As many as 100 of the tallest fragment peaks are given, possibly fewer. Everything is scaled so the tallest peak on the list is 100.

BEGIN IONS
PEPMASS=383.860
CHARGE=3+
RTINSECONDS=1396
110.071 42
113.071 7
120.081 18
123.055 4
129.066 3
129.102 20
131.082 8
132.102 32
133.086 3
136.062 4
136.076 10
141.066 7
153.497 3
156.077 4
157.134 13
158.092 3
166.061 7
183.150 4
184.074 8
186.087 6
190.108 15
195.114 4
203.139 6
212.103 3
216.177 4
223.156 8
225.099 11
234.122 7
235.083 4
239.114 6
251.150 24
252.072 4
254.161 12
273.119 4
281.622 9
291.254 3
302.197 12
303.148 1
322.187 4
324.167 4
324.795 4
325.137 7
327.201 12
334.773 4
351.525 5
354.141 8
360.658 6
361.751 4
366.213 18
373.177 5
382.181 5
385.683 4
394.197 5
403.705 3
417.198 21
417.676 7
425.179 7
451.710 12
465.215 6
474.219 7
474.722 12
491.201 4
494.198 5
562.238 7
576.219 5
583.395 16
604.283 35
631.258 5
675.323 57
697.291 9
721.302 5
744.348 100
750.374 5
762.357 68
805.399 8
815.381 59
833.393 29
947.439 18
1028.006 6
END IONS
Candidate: LHHSTQENAI (very high, 99%)
PTMs: none | Elemental formula: C48H76N16O17 | Calculated mass: 1148.5574 Da | Matched intensity: 47% | Organism: Homo sapiens | Precursor neutral mass: 1148.558 Da | Stretches of unproven order: L1-H2, S4-E7
Peak assignments: 132.10 = y1+ | 203.14 = y2+ | 762.36 = y7+ | 251.15 = b2+ | 833.39 = b7+ | 417.20 = b7++ | 947.44 = b8+ | 474.22 = b8++ | 744.35 = y7-H2O+ | 815.38 = b7-H2O+ | 465.22 = b8-H2O++ | 223.16 = a2+ | 805.40 = a7+ | 158.09 = int(NA-CO) | 186.09 = int(NA) | 225.10 = int(HS) | 110.07 = imm H

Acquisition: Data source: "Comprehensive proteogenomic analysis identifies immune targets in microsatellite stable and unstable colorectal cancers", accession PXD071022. The origin of the sample is Homo sapiens. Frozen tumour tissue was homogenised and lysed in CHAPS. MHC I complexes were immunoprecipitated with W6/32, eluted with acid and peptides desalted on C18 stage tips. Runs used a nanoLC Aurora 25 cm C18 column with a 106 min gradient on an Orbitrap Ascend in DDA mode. Conditions of this sample: material: primary tumor tissue (colon); clinical group: colorectal adenocarcinoma; extract: HLA class I peptides (W6/32 immunoprecipitation). These peptides were analyzed without prior protease digestion. These spectra were measured on Orbitrap Ascend.